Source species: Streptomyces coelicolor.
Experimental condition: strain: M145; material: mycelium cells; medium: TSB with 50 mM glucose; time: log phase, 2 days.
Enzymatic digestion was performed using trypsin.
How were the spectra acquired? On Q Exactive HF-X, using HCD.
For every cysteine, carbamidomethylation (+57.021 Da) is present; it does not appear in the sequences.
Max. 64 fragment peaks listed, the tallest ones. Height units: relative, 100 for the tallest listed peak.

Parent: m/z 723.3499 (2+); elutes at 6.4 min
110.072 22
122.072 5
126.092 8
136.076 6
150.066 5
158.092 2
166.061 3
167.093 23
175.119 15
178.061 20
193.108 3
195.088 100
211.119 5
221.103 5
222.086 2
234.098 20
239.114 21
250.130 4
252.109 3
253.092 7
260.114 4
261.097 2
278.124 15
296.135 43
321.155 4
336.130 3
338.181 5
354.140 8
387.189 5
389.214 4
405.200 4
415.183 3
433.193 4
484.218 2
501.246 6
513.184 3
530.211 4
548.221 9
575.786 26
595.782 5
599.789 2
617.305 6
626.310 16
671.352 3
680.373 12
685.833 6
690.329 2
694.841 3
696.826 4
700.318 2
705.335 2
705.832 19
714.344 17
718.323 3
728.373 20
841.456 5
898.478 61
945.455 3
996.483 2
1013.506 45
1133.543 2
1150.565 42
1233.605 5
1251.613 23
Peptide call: GHTHDGLGK(+42.01)YYR
Assignment confidence: firm, 99%
Error: +0.3 ppm
Share of listed intensity explained: 83%
Bond coverage: 11 of 11
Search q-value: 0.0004
Protein match: Myo-inositol-1-phosphate synthase GAPDH-like domain-containing protein (SCO3899, Q9X8T5)
Protein positions: 94-105
Taxon: Streptomyces coelicolor
Residues the ladder does not order: none
Fragment ions: H immonium 110.072; K(ac)-NH3 immonium 126.092; Y immonium 136.076; y1-NH3 158.092; a2 167.093; y1 175.119; b2 195.088; internal HT-CO 211.119; internal HT-H2O 221.103; internal HT 239.114; internal HD 253.092; b3-H2O 278.124; b3 296.135; y2-NH3 321.155; internal THD-H2O 336.130; y2 338.181; internal THD 354.140; a4 405.200; b4-H2O 415.183; b4 433.193; y3-NH3 484.218; y3 501.246; b5-H2O 530.211; b5 548.221; y9++ 575.786; y10-H2O++ 617.305; y10++ 626.310; y4 671.352; y11-H2O++ 685.833; a7 690.329; y11++ 694.841; b7-H2O 700.318; precursor-H2O++ 714.344; b7 718.323; y5 728.373; y6 841.456; y7 898.478; b9 945.455; y8-NH3 996.483; y8 1013.506; y9-NH3 1133.543; y9 1150.565; y10-H2O 1233.605; y10 1251.613